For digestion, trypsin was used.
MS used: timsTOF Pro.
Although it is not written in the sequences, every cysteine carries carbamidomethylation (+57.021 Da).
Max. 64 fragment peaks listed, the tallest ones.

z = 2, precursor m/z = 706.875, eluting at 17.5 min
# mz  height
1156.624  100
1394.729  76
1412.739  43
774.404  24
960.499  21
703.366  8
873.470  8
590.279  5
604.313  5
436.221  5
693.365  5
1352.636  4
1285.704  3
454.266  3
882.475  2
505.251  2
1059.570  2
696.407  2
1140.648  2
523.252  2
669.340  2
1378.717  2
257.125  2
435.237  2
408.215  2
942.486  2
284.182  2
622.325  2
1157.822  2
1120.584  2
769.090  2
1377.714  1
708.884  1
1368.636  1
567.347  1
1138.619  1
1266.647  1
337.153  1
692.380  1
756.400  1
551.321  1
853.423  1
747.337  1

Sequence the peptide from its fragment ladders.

The uncharged mass of the precursor at m/z 706.875 (2+) is 1411.735 Da.

Take water plus a proton (19.018) as the start and read the y series from the C-terminus:
y ion 590.279: +571.261 = a stretch that the mass alone does not identify
y ion 703.366: +113.087 = L/I
y ion 774.404: +71.038 = A
y ion 873.470: +99.066 = V
y ion 960.499: +87.029 = S
y ion 1059.570: +99.071 = V
y ion 1156.624: +97.054 = P
Last y ion to whole peptide (MH+): 256.12 = a gap consistent with Q + Q

b series (read from the N-terminus; start 1.007, a proton):
b2 257.125: +256.118 = a gap consistent with Q + Q
b ion 1266.647: +1009.522 = a stretch that the mass alone does not identify
Subtract the last b ion from the whole peptide (MH+, less water): 128.09 = K

Given the precursor mass, the b ion at 1266.647 and the y ion at 590.279 break bonds that are 443.18 apart: a stretch that the mass alone does not identify

Together the steps give <gap 256.118>PVSVAL<gap 443.18>K, with each open stretch written as its mass. Each L may be isoleucine.

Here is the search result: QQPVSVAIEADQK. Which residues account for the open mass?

- QQ: calculated 256.117, observed 256.118
- EADQ: calculated 443.165, observed 443.18
The peptide's calculated mass is 1411.731 Da.

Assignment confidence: near certain
Fragment assignments:
257.13 → b(2)
337.15 → b(3)-NH3
435.24 → b(4)-H2O
436.22 → b(4)-NH3
454.27 → int PVSVA
523.25 → b(5)-NH3
590.28 → y(5)
622.33 → b(6)-NH3
692.38 → b(7)-H2O
693.37 → b(7)-NH3
703.37 → y(6)
774.40 → y(7)
873.47 → y(8)
942.49 → y(9)-H2O
960.50 → y(9)
1059.57 → y(10)
1138.62 → y(11)-H2O
1156.62 → y(11)
1266.65 → b(12)
1412.74 → precursor